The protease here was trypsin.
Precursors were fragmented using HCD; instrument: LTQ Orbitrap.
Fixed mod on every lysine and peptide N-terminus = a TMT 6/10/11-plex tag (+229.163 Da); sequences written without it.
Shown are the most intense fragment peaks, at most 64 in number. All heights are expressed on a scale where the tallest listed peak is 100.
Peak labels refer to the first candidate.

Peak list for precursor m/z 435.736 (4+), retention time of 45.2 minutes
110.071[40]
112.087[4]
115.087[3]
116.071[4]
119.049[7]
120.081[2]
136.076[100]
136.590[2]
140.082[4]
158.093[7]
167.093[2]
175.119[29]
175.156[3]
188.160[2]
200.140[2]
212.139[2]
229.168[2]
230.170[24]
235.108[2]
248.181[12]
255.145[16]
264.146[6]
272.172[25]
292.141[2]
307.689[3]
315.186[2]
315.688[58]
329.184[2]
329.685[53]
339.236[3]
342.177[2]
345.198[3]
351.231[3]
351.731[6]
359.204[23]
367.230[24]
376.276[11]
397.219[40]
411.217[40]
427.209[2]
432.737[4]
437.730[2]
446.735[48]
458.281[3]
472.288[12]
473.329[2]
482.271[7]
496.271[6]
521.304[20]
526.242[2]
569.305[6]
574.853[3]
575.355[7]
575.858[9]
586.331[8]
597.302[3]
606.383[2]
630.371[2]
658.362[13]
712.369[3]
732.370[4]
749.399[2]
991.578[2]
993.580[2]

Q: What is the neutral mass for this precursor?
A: The neutral mass is 1738.915 Da, from (m/z − 1.00728) × 4.

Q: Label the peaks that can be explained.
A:
y1	175.119
y2	272.172
y2 2+	136.590
y3	359.204
y4	472.288
y5	586.331
y6	749.399
b1	367.230
b3	521.304
b4	658.362
b4 2+	329.685
b5 2+	411.217
b6 2+	446.735
b7 2+	496.271
y1-NH3	158.093
y2-NH3	255.145
y3-NH3	342.177
y5-NH3	569.305
y6-NH3	732.370
b6-H2O 2+	437.730
a1	339.236
a4	630.371
internal YA	235.108
internal PGH	292.141
internal PGHYA	526.242
imm(H)	110.071
imm(R-NH3)	112.087
imm(Y)	136.076
tag ion	230.170

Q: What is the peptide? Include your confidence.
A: HPGHYAVYNLSPR
Confidence: near certain

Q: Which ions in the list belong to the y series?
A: y1, y2, y3, y4, y5 and y6.

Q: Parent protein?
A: Cyclin-G-associated kinase (GAK, O14976), residues 446 to 458.

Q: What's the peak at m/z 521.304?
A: That's b3 at m/z 521.304, in other words the first 3 residues (HPG), charge 1+.